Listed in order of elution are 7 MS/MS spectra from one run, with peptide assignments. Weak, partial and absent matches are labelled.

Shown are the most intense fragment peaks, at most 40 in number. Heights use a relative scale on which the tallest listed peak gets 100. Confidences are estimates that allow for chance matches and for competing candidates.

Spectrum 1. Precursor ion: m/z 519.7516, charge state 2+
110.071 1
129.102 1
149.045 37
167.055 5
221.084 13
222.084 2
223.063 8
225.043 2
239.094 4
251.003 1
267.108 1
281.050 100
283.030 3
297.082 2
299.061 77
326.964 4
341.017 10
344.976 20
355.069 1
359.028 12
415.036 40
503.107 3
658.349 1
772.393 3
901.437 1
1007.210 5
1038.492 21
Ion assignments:
| m/z | ion |
|---|---|
| 110.071 | H immonium |
| 267.108 | b2 |
| 658.349 | y6 |
| 772.393 | y7 |
| 901.437 | y8 |
| 1038.492 | precursor |
Peptide candidates:
#1 HENPGSREL 0.70

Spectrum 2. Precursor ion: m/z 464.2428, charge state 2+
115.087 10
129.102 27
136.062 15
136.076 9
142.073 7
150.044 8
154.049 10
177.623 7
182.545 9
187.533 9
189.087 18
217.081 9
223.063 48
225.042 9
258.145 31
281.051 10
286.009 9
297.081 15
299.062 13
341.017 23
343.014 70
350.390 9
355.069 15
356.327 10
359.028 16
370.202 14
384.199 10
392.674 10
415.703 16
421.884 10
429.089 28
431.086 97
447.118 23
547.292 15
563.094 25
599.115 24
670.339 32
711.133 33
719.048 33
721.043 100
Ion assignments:
| m/z | ion |
|---|---|
| 189.087 | a2 |
| 217.081 | b2 |
| 258.145 | y3 |
| 384.199 | b7 2+ |
| 670.339 | b6 |
Peptide candidates:
#1 SEEKPVPAA 0.35

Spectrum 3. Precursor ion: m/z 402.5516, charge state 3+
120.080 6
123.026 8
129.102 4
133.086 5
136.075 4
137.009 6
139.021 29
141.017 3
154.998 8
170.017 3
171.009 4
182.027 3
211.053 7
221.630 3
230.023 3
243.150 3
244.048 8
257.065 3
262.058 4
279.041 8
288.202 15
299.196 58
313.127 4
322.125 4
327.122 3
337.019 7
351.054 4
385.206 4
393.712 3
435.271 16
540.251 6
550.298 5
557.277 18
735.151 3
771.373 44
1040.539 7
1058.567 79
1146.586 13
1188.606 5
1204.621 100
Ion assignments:
| m/z | ion |
|---|---|
| 120.080 | F immonium |
| 221.630 | b3 2+ |
| 435.271 | y3 |
| 540.251 | b4-NH3 |
| 550.298 | y4 |
| 557.277 | b4 |
| 771.373 | b6 |
Peptide candidates:
#1 RERDVDLRF 0.90
Mods: none; Monoisotopic mass: 1204.6313 Da; Bonds covered: 4 of 8; Stretches of unproven order: R1-R3, L7-F9

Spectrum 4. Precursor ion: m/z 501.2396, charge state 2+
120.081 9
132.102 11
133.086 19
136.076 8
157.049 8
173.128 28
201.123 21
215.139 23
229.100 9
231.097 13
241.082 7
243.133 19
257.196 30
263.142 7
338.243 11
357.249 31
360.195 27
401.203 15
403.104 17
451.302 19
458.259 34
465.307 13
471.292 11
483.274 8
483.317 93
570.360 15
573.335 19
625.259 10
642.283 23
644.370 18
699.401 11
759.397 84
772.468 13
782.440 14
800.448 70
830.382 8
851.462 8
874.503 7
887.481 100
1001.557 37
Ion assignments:
| m/z | ion |
|---|---|
| 132.102 | y1 |
| 263.142 | y2 |
| 360.195 | y3 |
| 625.259 | b6-NH3 |
| 642.283 | b6 |
Peptide candidates:
#1 AENQAQPML 0.65

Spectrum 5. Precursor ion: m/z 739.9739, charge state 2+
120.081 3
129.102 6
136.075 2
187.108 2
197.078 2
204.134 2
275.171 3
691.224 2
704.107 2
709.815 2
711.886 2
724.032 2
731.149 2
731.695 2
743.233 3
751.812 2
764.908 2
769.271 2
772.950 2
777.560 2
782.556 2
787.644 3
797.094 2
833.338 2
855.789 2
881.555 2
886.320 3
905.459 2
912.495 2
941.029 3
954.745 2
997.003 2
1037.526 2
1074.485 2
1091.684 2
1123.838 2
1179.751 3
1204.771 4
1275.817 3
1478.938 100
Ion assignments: none made
Peptide candidates: unidentified

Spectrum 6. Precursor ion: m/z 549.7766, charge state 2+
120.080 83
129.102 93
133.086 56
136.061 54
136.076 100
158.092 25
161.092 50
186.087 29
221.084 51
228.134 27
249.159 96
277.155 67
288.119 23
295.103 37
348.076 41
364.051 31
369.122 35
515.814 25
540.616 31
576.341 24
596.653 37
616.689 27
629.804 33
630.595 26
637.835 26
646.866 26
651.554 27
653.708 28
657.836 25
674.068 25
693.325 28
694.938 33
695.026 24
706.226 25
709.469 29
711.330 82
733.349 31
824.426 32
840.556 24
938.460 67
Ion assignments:
| m/z | ion |
|---|---|
| 120.080 | F immonium |
| 136.076 | Y immonium |
| 161.092 | y2 |
| 249.159 | a2 |
| 277.155 | b2 |
| 288.119 | SEA internal |
| 693.325 | b6-H2O |
| 711.330 | b6 |
| 824.426 | b7 |
| 938.460 | b8 |
Peptide candidates:
#1 YLFSEALNAA 0.80

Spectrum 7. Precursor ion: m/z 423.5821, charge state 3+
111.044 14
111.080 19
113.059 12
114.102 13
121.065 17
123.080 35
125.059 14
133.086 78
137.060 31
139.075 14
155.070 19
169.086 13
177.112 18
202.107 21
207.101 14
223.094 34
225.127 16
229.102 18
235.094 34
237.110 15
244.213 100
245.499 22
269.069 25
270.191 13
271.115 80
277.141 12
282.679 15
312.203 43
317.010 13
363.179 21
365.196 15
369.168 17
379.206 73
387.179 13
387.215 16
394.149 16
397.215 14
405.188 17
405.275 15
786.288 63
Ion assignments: none made
Peptide candidates: not identified

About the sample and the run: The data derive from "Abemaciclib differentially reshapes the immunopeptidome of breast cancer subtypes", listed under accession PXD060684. The sample material stems from Homo sapiens. The study examines how the CDK4/6 inhibitor abemaciclib remodels the MHC class I immunopeptidome of breast cancer cells. This dataset covers HR+ CAMA-1 cells treated with abemaciclib or DMSO vehicle, with MHC-I associated peptides analysed by label-free LC-MS/MS. The sample: strain: CAMA-1; material: cell line; health: breast adenocarcinoma (HR+); treatment: abemaciclib. Data were acquired on peptides that had not been treated with a protease. Spectra were acquired on LTQ FT.